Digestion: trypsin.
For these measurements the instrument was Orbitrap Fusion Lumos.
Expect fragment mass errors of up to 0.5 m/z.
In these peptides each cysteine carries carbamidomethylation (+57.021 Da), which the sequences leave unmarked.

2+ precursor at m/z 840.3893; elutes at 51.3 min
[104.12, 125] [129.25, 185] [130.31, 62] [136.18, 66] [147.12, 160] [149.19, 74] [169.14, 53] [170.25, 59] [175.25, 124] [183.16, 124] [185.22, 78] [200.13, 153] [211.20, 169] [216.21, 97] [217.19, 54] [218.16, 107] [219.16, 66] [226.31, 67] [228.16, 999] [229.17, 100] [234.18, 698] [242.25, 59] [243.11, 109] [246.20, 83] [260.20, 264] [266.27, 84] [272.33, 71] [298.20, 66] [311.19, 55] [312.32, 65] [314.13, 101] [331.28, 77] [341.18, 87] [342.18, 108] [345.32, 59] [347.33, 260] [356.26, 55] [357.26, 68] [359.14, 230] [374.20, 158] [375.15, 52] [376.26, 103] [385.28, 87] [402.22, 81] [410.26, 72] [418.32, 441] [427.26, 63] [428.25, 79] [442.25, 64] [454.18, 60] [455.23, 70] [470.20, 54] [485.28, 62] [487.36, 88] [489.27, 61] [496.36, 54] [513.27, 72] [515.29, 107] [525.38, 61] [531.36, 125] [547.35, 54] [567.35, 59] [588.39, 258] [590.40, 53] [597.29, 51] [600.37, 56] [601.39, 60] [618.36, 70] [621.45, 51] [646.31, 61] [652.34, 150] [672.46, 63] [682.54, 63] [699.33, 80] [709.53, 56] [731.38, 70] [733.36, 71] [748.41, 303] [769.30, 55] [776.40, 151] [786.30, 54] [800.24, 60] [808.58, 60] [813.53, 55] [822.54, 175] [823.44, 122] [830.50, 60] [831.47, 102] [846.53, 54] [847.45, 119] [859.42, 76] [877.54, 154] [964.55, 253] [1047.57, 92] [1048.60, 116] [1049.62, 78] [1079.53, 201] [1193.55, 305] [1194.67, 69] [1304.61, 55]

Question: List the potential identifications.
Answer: LNMQNDSECGLAISK, probability 0.99

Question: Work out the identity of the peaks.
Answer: {"imm. M": 104.12, "y1": 147.12, "a2": 200.13, "b2-NH3": 211.20, "y2-H2O": 216.21, "b2": 228.16, "y2": 234.18, "a3": 331.28, "b3-H2O": 341.18, "b3-NH3": 342.18, "y3": 347.33, "b3": 359.14, "y4": 418.32, "b4-NH3": 470.20, "b4": 487.36, "y5-H2O": 513.27, "y5": 531.36, "y6": 588.39, "y11++": 597.29, "b5": 601.39, "y12-H2O++": 652.34, "b6-NH3": 699.33, "y7-NH3": 731.38, "y7": 748.41, "b7-NH3": 786.30, "parent-H2O++": 831.47, "y8-H2O": 859.42, "y8": 877.54, "y9": 964.55, "y10": 1079.53, "y11": 1193.55, "y11 iso1": 1194.67, "y12-NH3": 1304.61}

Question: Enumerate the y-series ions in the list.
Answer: y1, y2, y3, y4, y5, y6, y7, y8, y9, y10 and y11.